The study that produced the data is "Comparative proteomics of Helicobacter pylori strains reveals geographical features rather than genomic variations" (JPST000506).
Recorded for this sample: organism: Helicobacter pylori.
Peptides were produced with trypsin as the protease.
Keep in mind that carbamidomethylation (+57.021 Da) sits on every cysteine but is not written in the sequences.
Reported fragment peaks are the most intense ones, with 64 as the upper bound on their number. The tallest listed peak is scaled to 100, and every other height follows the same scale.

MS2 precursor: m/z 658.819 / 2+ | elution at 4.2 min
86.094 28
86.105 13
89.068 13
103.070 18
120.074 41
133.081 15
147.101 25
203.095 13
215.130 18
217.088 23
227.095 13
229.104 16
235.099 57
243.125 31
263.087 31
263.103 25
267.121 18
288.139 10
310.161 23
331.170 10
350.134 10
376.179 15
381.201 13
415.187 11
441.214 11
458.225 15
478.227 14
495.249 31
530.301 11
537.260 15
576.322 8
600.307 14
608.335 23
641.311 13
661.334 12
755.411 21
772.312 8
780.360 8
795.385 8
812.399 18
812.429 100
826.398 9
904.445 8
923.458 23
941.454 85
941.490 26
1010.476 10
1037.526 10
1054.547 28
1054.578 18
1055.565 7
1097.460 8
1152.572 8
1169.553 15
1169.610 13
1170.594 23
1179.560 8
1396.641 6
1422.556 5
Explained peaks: 495.249 -> y4; 608.335 -> y5 +L; 755.411 -> y6 +F; 812.429 -> y7 +G; 941.490 -> y8 +E; 1054.547 -> y9 +L; 263.103 -> b2 +FD; 478.227 -> y4-NH3; 923.458 -> y8-H2O; 1037.526 -> y9-NH3; 1152.572 -> y10-NH3; 86.094 -> imm(L/I)
Sequence: FDLEGFLNAYK
Confidence in the match: 99%
Other contenders: none in contention
Calculated mass: 1315.6449 Da; Explained intensity: 30%; Backbone bonds with an ion: 6 of 10; Precursor neutral mass: 1315.623 Da; Order taken from the database: F1-D2, N8-K11